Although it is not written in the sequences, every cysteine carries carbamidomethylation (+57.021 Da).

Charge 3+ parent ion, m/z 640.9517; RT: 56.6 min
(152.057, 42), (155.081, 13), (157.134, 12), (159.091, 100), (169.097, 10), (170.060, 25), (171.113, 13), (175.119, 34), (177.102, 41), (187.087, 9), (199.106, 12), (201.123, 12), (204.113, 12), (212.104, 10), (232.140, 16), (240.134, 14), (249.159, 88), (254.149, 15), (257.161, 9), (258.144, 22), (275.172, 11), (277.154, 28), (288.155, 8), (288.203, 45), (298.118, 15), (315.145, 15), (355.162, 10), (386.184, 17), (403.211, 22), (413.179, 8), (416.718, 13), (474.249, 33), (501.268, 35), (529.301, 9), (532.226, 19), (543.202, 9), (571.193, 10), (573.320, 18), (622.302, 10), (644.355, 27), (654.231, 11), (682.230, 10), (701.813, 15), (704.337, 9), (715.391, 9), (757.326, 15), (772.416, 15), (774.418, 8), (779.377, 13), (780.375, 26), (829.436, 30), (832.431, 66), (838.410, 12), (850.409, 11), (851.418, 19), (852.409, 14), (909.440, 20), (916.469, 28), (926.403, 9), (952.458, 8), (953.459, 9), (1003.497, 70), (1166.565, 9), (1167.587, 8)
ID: GFWQCTDGHPPHPEQK
Estimated confidence: 0.90
Runners-up: none close
Modifications: only the fixed ones
Chemical formula: C85H117N25O25S
Theoretical neutral mass: 1919.8373 Da
Precursor mass error: -2.1 ppm
Intensity explained: 27%
Cleavages seen: 4 of 15
Protein: Rhomboid family protein (SPO3011, Q5LP41)
Position in protein: 218-233
Taxon: Ruegeria pomeroyi
Residues whose order the peaks leave open: G1-Q4, C5-H9, P10-H12, P13-E14, Q15-K16
Assignments: imm(W) at 159.091, a(2) at 177.102, b(2)-H2O at 187.087, y(2)-H2O at 257.161, y(2)-NH3 at 258.144, y(2) at 275.172, PEQ internal at 355.162, y(7)²⁺ at 416.718, y(4) at 501.268, y(12)²⁺ at 701.813, y(13)-NH3²⁺ at 757.326, y(7) at 832.431, y(8)-NH3 at 952.458, y(8)-NH3 iso1 at 953.459
Probably mixed in: LYSSGGAAVAPMR, 2+, precursor 640.33. Ions: y(1) at 175.119, b(2) at 277.154, y(3) at 403.211, y(4) at 474.249, y(5) at 573.320, y(6) at 644.355, y(7) at 715.391, y(8) at 772.416, y(9) at 829.436, y(10) at 916.469, y(11) at 1003.497, y(12) at 1166.565

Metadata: Organisms in this study: Alteromonas macleodii and Ruegeria pomeroyi DSS-3. Experimental condition: strain: DSS-3; material: cells; medium: glucose + acetate. Digested with trypsin. What were the spectra measured on? Orbitrap Fusion.